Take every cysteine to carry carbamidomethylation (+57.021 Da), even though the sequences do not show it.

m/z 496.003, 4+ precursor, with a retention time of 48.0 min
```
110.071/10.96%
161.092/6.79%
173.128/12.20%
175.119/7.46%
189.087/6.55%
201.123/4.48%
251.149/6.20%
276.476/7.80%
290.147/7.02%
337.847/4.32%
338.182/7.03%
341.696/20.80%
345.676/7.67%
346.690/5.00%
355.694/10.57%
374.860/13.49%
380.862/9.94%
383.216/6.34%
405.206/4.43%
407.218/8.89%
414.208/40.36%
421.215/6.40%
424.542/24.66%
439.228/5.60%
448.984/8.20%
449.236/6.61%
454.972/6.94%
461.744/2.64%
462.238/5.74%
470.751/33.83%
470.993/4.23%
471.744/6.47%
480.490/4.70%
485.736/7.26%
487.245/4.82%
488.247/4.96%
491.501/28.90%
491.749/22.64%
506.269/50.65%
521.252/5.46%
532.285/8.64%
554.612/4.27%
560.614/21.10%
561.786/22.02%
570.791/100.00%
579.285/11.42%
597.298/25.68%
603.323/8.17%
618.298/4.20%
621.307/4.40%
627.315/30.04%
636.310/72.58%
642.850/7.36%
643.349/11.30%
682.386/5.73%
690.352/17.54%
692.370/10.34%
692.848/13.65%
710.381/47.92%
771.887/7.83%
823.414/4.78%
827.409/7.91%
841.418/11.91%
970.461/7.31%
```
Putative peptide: TSLHSALMEAIHSAGGKDR, 0.99
PTMs: none | Monoisotopic mass: 1979.9847 Da | Explained intensity: 88% | Backbone bonds with an ion: 15 of 18 | Protein match: Protein cordon-bleu (COBL, O75128) | Species: Homo sapiens | Observed mass: 1979.983 Da
Fragment assignments: immonium H = 110.07, a2 = 161.09, int SL-CO = 173.13, y1 = 175.12, b2 = 189.09, int SL = 201.12, int LH = 251.15, y8^3 = 276.48, y2 = 290.15, y10^3 = 337.85, int SLH = 338.18, y7^2 = 345.68, b7-H2O^2 = 346.69, b7^2 = 355.69, y11^3 = 380.86, y8-H2O^2 = 405.21, y8^2 = 414.21, b8^2 = 421.22, y12^3 = 424.54, b4 = 439.23, y17^4 = 448.98, y17^4+i = 449.24, y9-H2O^2 = 461.74, y13^3 = 462.24, y9^2 = 470.75, b9^2 = 485.74, precursor-H2O^4 = 491.50, precursor-NH3^4 = 491.75, y10^2 = 506.27, b10^2 = 521.25, y5 = 532.29, y16^3 = 560.61, y11-H2O^2 = 561.79, y11^2 = 570.79, b6-H2O = 579.29, b6 = 597.30, y6 = 603.32, y18^3 = 627.32, y12^2 = 636.31, a7 = 682.39, y7 = 690.35, b7-H2O = 692.37, y13^2 = 692.85, b7 = 710.38, y15^2 = 771.89, b8-H2O = 823.41, y8 = 827.41, b8 = 841.42, b9 = 970.46

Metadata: Sample species: Homo sapiens. Fragmentation type: HCD.